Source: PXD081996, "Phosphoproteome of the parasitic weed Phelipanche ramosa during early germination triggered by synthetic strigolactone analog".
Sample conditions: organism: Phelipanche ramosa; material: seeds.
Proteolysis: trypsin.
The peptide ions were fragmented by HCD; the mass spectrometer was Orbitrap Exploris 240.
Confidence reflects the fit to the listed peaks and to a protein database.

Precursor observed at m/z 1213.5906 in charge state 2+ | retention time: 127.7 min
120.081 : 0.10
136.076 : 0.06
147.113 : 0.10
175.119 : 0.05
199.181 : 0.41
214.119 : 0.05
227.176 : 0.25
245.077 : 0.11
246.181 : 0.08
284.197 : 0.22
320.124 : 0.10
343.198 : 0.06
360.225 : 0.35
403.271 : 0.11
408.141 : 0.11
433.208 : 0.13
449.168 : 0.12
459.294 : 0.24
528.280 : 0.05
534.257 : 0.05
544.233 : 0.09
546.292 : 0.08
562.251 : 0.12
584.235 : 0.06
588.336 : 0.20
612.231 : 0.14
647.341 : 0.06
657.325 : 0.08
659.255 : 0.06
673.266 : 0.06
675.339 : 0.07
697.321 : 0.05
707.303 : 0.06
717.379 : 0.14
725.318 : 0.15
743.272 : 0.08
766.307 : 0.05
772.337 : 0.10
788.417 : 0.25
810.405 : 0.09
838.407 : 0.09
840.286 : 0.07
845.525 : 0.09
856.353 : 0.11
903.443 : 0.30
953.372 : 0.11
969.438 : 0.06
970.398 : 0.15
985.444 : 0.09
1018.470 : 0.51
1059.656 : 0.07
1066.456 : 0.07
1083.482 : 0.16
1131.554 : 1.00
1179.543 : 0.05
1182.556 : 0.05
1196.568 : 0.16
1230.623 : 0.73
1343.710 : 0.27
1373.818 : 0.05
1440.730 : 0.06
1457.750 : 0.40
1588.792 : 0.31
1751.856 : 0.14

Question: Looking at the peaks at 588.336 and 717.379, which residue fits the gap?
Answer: The gap comes to 129.043. The residue that fits is glutamate (E), residue mass 129.043.

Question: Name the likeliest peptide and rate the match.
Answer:
1. IIGFDEYMNLVLDDAEEVNVK [0.99]

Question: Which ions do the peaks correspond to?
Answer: 120.081: imm. F, 136.076: imm. Y, 147.113: y1, 199.181: a2, 214.119: int. VN, 227.176: b2, 245.077: int. DE, 246.181: y2, 284.197: b3, 320.124: int. GFD, 343.198: y3-17, 360.225: y3, 408.141: int. DEY, 433.208: int. IGFD, 449.168: int. GFDE, 459.294: y4, 528.280: b5-18, 546.292: b5, 588.336: y5, 647.341: a6, 657.325: b6-18, 675.339: b6, 717.379: y6, 788.417: y7, 810.405: a7, 838.407: b7, 903.443: y8, 969.438: b8, 1018.470: y9, 1066.456: b9-17, 1083.482: b9, 1131.554: y10, 1179.543: b10-17, 1196.568: b10, 1230.623: y11, 1343.710: y12, 1440.730: y13-17, 1457.750: y13, 1588.792: y14, 1751.856: y15

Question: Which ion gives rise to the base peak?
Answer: mz=1131.554; ion=y10; description=the last 10 residues (LDDAEEVNVK), charge 1+

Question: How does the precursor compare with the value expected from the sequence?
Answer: A theoretical m/z of 1213.5934 puts the error at -2.3 ppm.

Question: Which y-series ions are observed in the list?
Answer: y1, y2, y3, y4, y5, y6, y7, y8, y9, y10, y11, y12, y13, y14 and y15.

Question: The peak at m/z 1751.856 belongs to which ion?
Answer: m/z 1751.856 is due to y15, that is, the last 15 residues (YMNLVLDDAEEVNVK), charge 1+.